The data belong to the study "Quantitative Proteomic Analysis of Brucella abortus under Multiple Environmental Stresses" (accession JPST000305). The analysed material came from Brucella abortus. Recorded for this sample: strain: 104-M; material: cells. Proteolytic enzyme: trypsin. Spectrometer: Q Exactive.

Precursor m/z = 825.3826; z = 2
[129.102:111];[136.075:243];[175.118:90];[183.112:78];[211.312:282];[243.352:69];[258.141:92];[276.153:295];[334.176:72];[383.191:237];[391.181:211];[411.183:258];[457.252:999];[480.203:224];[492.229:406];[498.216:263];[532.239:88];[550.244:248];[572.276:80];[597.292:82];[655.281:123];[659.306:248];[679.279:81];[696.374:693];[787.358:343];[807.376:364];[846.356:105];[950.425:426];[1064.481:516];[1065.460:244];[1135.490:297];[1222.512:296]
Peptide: QDALSANYQSDPNAR (confident, 99%)
PTMs: none; Chemical formula: C67H104N22O27; Mass error: +4.0 ppm; Taxon: Brucella abortus; Measured neutral mass: 1648.751 Da; Order not fixed by the main ion series: Q1-S5, P12-A14
Fragment matches:
136.075  immonium Y
175.118  y1
411.183  b4-NH3
457.252  y4
498.216  b5-NH3
572.276  y5
659.306  y6
787.358  y7
846.356  b8-NH3
950.425  y8
1064.481  y9
1135.490  y10